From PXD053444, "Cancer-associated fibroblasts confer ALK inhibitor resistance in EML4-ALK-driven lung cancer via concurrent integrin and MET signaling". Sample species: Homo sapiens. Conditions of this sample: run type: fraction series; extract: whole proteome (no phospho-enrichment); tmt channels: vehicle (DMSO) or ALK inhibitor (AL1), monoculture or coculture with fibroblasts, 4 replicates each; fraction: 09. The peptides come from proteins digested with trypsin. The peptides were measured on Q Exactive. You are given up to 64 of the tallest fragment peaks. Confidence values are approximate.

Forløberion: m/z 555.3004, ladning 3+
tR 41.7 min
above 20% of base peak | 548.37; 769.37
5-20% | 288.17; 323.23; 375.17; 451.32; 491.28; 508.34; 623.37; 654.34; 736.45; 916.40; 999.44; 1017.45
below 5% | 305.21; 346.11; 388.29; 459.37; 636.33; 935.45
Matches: {"(tmtpro)-GEYDM(ox)TVPK(tmtpro)": "99%"}
Formula: C61[13C]14H120N12[15N]4O23S
Theoretical neutral mass: 1662.8784 Da
Explained intensity: 75%
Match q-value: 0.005
Measured neutral mass: 1662.879 Da
Peak annotations: 305.21 [intact tag] | 451.32 [y1] | 491.28 [b2] | 548.37 [y2] | 636.33 [b3-H2O] | 654.34 [b3] | 769.37 [b4] | 916.40 [b5] | 999.44 [b6-H2O] | 1017.45 [b6]